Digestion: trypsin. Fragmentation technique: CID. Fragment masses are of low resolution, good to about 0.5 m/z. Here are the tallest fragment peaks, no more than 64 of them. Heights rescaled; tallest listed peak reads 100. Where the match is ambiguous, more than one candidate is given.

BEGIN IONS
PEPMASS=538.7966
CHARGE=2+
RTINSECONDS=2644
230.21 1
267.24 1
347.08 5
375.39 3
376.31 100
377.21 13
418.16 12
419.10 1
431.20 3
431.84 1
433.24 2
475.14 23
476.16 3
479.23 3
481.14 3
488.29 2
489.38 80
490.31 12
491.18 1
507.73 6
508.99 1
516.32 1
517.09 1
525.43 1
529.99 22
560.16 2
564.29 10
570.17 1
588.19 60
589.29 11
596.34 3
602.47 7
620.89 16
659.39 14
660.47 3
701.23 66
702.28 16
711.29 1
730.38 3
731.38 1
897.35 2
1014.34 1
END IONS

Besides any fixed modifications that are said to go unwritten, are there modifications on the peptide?
Yes, namely acetylation on the N-terminus and a TMT 6/10/11-plex tag on K7.

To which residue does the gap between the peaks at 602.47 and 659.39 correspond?
Between the peaks lies a gap of 56.92, matching glycine (G), for which the residue mass is 57.02.

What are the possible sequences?
(ac)-MEDGLIK(tmt)
Confidence: strong, 95%

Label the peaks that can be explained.
- y1, 376.31
- y2, 489.38
- b6, 701.23
- b5, 588.19
- b4, 475.14
- parent-H2O²⁺, 529.99
- b6 isotope, 702.28
- y4, 659.39
- y1 isotope, 377.21
- y2 isotope, 490.31
- b3, 418.16
- b5 isotope, 589.29
- y3, 602.47
- b4 isotope, 476.16
- y4 isotope, 660.47
- a5, 560.16
- b3 isotope, 419.10

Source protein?
Dihydropyrimidinase-related protein 2 (DPYSL2, Q16555), residues 37 to 43 (other genes whose proteins hold it: 1).

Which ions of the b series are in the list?
b3, b4, b5 and b6.

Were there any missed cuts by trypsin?
None.